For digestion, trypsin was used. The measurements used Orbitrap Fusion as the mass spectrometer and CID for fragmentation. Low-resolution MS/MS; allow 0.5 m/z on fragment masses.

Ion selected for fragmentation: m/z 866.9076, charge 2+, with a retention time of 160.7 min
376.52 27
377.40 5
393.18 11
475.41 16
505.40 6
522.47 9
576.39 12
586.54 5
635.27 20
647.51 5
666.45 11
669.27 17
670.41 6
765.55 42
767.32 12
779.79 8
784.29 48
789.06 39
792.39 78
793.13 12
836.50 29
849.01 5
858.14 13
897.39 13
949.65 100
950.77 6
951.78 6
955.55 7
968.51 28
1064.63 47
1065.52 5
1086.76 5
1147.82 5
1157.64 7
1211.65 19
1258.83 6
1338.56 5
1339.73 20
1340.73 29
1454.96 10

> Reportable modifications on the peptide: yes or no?
The answer is yes: a TMT 6/10/11-plex tag on the N-terminus and carbamidomethylation on C2.

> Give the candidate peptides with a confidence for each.
[+229.1629]-LC[+57.0215]YVALDFENEM (0.99)

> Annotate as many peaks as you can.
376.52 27 n/a
377.40 5 n/a
393.18 11 y3
475.41 16 a2
505.40 6 n/a
522.47 9 n/a
576.39 12 n/a
586.54 5 n/a
635.27 20 n/a
647.51 5 n/a
666.45 11 b3
669.27 17 y5
670.41 6 y5 iso1
765.55 42 b4
767.32 12 y6-NH3
779.79 8 n/a
784.29 48 y6
789.06 39 n/a
792.39 78 n/a
793.13 12 n/a
836.50 29 b5
849.01 5 n/a
858.14 13 prec-H2O++
897.39 13 y7
949.65 100 b6
950.77 6 b6 iso1
951.78 6 n/a
955.55 7 n/a
968.51 28 y8
1064.63 47 b7
1065.52 5 b7 iso1
1086.76 5 n/a
1147.82 5 n/a
1157.64 7 n/a
1211.65 19 b8
1258.83 6 n/a
1338.56 5 n/a
1339.73 20 n/a
1340.73 29 b9
1454.96 10 b10

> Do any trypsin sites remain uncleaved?
No, none.

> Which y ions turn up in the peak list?
y3, y5, y6, y7 and y8.

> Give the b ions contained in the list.
b3, b4, b5, b6, b7, b8, b9 and b10.

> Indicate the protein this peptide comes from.
Actin, alpha skeletal muscle (Acta1, P68134), residues 218 to 229 (not unique: other genes encoding it, 4).